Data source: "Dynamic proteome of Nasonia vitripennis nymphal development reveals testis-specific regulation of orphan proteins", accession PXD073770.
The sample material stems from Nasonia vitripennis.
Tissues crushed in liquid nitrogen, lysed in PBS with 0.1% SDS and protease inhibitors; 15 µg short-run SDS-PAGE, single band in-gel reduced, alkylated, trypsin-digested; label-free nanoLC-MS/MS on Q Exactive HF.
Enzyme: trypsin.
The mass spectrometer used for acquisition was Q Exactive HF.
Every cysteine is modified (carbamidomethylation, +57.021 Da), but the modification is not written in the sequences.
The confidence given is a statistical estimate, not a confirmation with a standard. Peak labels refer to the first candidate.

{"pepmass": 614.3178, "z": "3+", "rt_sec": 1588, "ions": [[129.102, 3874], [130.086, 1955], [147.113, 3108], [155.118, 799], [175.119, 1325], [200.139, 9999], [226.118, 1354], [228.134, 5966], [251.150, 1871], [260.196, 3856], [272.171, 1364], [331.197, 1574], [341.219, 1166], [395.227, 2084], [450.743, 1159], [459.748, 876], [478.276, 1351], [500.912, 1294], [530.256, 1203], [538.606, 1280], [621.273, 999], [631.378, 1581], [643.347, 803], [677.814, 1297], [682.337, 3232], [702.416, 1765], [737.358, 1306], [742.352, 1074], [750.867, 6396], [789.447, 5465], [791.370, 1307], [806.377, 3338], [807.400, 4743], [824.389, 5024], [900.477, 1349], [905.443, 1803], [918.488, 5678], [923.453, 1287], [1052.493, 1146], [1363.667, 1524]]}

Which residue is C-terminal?
Lysine, K.

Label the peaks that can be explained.
- 147.113: y1+
- 260.196: y2+
- 631.378: y5+
- 702.416: y6+
- 789.447: y7+
- 395.227: y7++
- 918.488: y8+
- 459.748: y8++
- 1363.667: y13+
- 682.337: y13++
- 750.867: y14++
- 500.912: y14+++
- 538.606: y15+++
- 228.134: b2+
- 341.219: b3+
- 478.276: b4+
- 737.358: b7+
- 824.389: b8+
- 923.453: b9+
- 1052.493: b10+
- 791.370: b15++
- 129.102: y1-H2O+
- 130.086: y1-NH3+
- 900.477: y8-H2O+
- 450.743: y8-H2O++
- 742.352: y14-NH3++
- 806.377: b8-H2O+
- 905.443: b9-H2O+
- 200.139: a2+
- 251.150: internal IH

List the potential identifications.
NIIHGSDSVESANKEIK (secure, 99%)